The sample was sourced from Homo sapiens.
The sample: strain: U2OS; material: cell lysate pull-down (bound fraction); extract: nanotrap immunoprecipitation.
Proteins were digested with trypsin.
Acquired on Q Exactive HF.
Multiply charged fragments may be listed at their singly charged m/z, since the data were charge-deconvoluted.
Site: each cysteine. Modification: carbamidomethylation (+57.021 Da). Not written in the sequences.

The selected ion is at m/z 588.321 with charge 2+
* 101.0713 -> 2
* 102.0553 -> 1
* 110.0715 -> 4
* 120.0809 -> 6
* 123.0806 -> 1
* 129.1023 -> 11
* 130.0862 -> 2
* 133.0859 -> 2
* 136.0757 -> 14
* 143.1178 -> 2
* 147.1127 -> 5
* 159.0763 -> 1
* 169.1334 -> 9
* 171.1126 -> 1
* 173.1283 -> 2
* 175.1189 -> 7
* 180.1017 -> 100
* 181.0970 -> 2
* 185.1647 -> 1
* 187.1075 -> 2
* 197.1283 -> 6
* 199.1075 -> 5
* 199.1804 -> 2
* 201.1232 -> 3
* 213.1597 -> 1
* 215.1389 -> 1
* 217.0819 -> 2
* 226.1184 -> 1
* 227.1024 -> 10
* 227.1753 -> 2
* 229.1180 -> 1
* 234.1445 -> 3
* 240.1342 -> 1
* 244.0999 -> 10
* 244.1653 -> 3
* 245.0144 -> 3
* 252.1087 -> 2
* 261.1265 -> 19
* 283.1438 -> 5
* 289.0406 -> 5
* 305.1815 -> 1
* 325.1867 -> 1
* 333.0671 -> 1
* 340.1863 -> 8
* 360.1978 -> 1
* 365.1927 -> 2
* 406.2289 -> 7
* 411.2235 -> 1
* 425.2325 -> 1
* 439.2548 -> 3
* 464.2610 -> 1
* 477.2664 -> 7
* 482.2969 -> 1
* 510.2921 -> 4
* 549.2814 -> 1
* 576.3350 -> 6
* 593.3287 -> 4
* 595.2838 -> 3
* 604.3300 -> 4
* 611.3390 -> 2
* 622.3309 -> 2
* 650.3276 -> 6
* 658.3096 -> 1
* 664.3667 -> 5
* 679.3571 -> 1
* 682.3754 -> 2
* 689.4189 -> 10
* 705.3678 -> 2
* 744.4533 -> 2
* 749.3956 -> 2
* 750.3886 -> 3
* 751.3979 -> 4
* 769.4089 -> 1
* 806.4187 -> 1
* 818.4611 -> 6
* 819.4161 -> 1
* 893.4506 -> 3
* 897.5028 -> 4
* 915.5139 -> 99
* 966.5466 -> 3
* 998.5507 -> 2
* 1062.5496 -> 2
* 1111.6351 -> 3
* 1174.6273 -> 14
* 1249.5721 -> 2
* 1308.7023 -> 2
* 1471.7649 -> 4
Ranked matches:
#1 LM[Oxidation]PEIVATASK - high
Modified residues: oxidation on M2; Elemental formula: C51H90N12O17S; Theoretical neutral mass: 1174.6268 Da; Intensity explained: 41%; Bonds covered: 10 of 10; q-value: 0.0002; Protein match: Stalled ribosome sensor GCN1 (GCN1, Q92616); Residues: 1735-1745; Order not fixed by the main ion series: none
Assigned peaks:
- y9, 915.51
- b2, 261.13
- y1-H2O, 129.10
- y7, 689.42
- PEI internal, 340.19
- y5, 477.27
- y4, 406.23
- y6, 576.34
- b2-CH4SO, 197.13
- y8, 818.46
- y1, 147.11
- y9-H2O, 897.50
- PEIVA internal, 510.29
- PEIV internal, 439.25
- y2, 234.14
- y1-NH3, 130.09
- y10, 1062.55
- y10-CH4SO, 998.55
- PEIVAT internal, 611.34
- y3, 305.18
- immonium E, 102.06